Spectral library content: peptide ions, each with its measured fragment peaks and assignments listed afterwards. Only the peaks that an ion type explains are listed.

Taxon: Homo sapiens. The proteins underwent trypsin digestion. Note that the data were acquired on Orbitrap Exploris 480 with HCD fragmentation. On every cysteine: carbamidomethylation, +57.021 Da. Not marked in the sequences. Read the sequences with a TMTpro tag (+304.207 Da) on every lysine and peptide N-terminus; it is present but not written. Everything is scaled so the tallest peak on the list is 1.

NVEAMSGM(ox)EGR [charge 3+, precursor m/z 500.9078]
(158.092,0.11) [y_1-NH3] (175.119,0.28) [y_1] (232.140,0.23) [y_2] (305.214,0.39) [intact tag] (361.182,0.11) [y_3]
(391.262,0.10) [a_1] (419.257,1.00) [b_1] (490.330,0.20) [a_2] (518.325,0.81) [b_2] (565.240,0.14) [y_5]
(588.273,0.64) [y_6-CH4SO] (619.373,0.11) [a_3] (647.368,0.72) [b_3] (652.271,0.29) [y_6] (718.405,0.35) [b_4]
(719.314,0.28) [y_7-CH4SO] (783.312,0.10) [y_7] (790.351,0.28) [y_8-CH4SO]
Confidence in the match: 0.98